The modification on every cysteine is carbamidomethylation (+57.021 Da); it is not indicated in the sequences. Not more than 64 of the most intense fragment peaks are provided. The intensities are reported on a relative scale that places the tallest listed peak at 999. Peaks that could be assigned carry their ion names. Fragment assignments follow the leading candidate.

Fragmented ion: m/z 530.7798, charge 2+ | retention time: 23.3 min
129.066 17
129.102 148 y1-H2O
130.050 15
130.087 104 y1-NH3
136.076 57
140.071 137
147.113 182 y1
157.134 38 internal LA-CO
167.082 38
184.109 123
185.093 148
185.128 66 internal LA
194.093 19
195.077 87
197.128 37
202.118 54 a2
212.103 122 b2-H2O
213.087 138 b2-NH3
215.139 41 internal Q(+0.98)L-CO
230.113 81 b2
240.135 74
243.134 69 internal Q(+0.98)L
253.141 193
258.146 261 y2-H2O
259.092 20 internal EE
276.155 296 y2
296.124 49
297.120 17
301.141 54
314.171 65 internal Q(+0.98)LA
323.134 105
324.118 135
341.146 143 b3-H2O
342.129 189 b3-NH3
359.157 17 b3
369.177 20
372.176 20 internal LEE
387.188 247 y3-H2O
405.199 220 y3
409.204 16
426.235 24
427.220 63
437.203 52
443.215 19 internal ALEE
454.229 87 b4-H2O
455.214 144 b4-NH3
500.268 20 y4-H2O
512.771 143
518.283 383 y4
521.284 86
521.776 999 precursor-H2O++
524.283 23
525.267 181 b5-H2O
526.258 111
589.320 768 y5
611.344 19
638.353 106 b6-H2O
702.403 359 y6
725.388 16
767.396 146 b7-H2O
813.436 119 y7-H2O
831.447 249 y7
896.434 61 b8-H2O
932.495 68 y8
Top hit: QTQ(+0.98)LALEEK
Confidence in the match: near certain, 99%
Elemental formula: C45H77N11O18; Calculated mass: 1059.5448 Da; Precursor mass error: +0.2 ppm; Share of listed intensity explained: 77%; Cleavages seen: 8 of 8; Observed mass: 1059.545 Da

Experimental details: organism=Homo sapiens. Proteins were digested with trypsin. Fragmentation technique: HCD.